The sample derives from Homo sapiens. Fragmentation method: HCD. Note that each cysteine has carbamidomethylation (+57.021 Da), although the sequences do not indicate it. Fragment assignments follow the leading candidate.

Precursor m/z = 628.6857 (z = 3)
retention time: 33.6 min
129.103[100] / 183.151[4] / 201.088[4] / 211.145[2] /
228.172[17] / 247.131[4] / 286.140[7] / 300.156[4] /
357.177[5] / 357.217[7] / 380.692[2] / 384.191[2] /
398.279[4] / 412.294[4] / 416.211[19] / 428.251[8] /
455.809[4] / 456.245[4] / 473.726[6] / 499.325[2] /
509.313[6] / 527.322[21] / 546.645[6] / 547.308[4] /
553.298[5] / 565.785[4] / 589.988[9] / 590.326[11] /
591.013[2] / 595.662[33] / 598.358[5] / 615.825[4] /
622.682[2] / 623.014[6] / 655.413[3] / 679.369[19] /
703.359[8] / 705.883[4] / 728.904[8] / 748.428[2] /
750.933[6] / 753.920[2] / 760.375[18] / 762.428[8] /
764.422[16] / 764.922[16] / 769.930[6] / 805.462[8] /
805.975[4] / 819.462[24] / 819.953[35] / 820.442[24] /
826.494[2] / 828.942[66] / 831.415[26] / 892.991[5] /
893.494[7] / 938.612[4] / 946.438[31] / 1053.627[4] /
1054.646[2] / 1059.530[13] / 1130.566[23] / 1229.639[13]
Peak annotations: 828.94 y15++ | 595.66 y16+++ | 946.44 y8 | 831.42 y7 | 819.46 b15++ | 1130.57 y10 | 527.32 b5 | 416.21 y7++ | 679.37 y12++ | 760.38 y6 | 228.17 b2 | 764.92 y14++ iso1 | 764.42 y14++ | 1059.53 y9 | 1229.64 y11 | 428.25 b4 | 728.90 y13++ | 703.36 y5 | 893.49 y16++ iso1 | 357.22 b3 | 623.01 p-NH3+++ | 750.93 b14++ | 509.31 b5-H2O | 473.73 y8++ | 357.18 internal IDAG | 892.99 y16++ | 247.13 y2 | 412.29 internal KVAI | 565.79 y10++ | 398.28 internal AVKV | 1053.63 b10 | 300.16 internal EAV | 201.09 internal EA | 938.61 b9 | 655.41 b6 | 499.33 a5 | 622.68 p-H2O+++ | 380.69 y6++ | 211.15 b2-NH3 | 384.19 y3
What it could be:
#1 VKEAVKVAIDAGYRHID	99%
Formula: C84H138N24O25; Share of listed intensity explained: 64%; Backbone bonds with an ion: 14 of 16; Order not shown by the fragments: Y13-R14, I16-D17